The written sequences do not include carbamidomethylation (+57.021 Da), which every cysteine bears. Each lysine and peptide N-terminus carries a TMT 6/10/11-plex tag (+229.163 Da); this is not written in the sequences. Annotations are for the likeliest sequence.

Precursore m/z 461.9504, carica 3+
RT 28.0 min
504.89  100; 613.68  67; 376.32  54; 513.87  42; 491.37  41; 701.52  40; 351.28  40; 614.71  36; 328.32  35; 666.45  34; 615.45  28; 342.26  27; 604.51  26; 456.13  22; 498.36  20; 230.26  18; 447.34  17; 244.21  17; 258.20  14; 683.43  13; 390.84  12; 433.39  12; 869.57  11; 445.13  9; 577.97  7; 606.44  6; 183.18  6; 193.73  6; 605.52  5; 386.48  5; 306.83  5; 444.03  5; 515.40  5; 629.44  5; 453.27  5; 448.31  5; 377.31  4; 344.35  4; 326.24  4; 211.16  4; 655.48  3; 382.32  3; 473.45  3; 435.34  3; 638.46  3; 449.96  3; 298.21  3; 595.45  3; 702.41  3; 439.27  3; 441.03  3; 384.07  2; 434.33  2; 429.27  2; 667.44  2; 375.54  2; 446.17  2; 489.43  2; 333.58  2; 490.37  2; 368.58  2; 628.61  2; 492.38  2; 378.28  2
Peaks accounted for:
mz,ion
376.32,y1
491.37,y2
604.51,y3
701.52,y4
351.28,y4++
869.57,y6
435.34,y6++
193.73,b1++
515.40,b2
258.20,b2++
683.43,b4
390.84,b5++
447.34,b6++
504.89,b7++
498.36,b2-NH3
342.26,b4++ or y4-H2O++
456.13,prec-H2O+++
377.31,y1 M+1
492.38,y2 M+1
605.52,y3 M+1
702.41,y4 M+1
Likeliest peptide: REPAPLDK (firm)
Calculated mass: 1382.8287 Da
Mass error: +0.5 ppm
Intensity explained: 53%
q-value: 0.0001
Order taken from the database: P3-A4

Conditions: The origin of the sample is Homo sapiens. Sample conditions: run type: fraction series; strain: Jurkat; material: cells; health: T-cell acute lymphoblastic leukemia cell line; time: 4 hours; tmt channels: vehicle (DMSO) x3, ALV1 1 µM, ALV2 1 µM; fraction: 11. The protease here was trypsin. How were the spectra acquired? On Orbitrap Fusion Lumos, using CID. Fragment masses are of low resolution, good to about 0.5 m/z.